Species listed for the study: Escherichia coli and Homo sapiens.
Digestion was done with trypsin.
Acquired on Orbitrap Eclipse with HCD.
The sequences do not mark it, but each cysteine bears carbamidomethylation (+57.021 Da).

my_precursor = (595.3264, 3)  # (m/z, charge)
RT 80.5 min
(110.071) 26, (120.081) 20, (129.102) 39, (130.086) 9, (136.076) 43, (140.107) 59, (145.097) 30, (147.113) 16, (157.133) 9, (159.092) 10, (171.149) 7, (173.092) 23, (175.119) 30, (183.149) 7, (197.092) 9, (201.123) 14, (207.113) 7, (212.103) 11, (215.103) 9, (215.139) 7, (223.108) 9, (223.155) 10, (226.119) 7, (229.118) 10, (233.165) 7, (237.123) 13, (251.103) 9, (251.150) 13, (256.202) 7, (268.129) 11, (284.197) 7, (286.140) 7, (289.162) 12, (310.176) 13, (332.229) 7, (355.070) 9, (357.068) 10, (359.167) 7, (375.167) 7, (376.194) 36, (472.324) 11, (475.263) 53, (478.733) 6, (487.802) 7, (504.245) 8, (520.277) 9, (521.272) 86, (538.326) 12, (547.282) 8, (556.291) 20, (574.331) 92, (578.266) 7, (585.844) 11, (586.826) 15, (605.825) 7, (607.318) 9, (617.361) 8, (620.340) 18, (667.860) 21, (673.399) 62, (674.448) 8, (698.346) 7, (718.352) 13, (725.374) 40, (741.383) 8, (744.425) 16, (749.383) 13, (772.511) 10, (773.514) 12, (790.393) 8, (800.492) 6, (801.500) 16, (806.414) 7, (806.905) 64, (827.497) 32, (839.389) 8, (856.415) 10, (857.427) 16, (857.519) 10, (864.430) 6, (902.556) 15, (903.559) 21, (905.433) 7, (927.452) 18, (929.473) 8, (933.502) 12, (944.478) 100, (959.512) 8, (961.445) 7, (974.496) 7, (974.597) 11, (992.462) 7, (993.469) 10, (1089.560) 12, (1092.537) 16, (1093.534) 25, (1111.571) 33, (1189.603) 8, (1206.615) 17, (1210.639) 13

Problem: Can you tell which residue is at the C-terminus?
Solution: That is arginine (R).

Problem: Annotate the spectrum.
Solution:
m/z 175.12: y1 +R
m/z 289.16: y3 +GG
m/z 376.19: y4 +S
m/z 475.26: y5 +V
m/z 574.33: y6 +V
m/z 673.40: y7 +V
m/z 857.52: y8 +K(+56.03)
m/z 359.17: b3 +SDR
m/z 698.35: b6 +PEL
m/z 856.42: b8 +TG
m/z 927.45: b9 +A
m/z 1111.57: b10 +K(+56.03)
m/z 556.29: b10++
m/z 1210.64: b11 +V
m/z 605.83: b11++
m/z 839.39: b8-NH3
m/z 547.28: b10-H2O++

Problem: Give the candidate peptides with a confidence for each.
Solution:
- SDRPELTGAK(+56.03)VVVSGGR [90%]

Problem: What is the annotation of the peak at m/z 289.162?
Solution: That peak, m/z 289.162, is y3: the last 3 residues (GGR), charge 1+.